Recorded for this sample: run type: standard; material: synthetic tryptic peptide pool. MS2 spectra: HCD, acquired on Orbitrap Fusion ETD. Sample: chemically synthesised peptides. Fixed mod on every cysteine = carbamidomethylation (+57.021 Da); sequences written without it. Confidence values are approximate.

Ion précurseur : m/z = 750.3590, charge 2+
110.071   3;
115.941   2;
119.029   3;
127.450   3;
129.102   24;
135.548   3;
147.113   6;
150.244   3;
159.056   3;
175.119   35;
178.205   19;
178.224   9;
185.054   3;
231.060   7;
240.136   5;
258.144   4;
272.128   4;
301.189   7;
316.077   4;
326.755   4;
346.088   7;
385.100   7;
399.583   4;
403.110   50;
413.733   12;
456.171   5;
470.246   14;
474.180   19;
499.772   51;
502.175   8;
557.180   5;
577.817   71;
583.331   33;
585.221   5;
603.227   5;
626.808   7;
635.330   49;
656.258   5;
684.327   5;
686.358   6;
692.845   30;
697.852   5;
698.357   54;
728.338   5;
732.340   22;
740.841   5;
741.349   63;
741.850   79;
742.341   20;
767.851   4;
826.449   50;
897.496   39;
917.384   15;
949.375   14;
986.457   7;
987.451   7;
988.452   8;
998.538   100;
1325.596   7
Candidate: DDDGVTAKDLTGHR - 0.99
PTMs: none; Calculated mass: 1498.7012 Da; Mass error: +1.5 ppm; Matched intensity: 82%; Measured neutral mass: 1498.703 Da; Residues whose order the peaks leave open: T11-H13
Peak assignments:
- 110.071: immonium H
- 175.119: y1+
- 231.060: b2+
- 240.136: int(GVT-H2O)
- 258.144: int(GVT)
- 272.128: int(DGV)
- 301.189: int(TAK)
- 346.088: b3+
- 385.100: b4-H2O+
- 403.110: b4+
- 413.733: y7++
- 470.246: y4+
- 474.180: a5+
- 499.772: y9++
- 502.175: b5+
- 577.817: y11++
- 583.331: y5+
- 603.227: b6+
- 635.330: y12++
- 656.258: b7-H2O+
- 684.327: y13-NH3++
- 692.845: y13++
- 698.357: y6+
- 741.349: precursor-H2O++
- 741.850: precursor-NH3++
- 742.341: precursor-NH3++ iso1
- 826.449: y7+
- 897.496: y8+
- 917.384: b9+
- 998.538: y9+
- 1325.596: b13+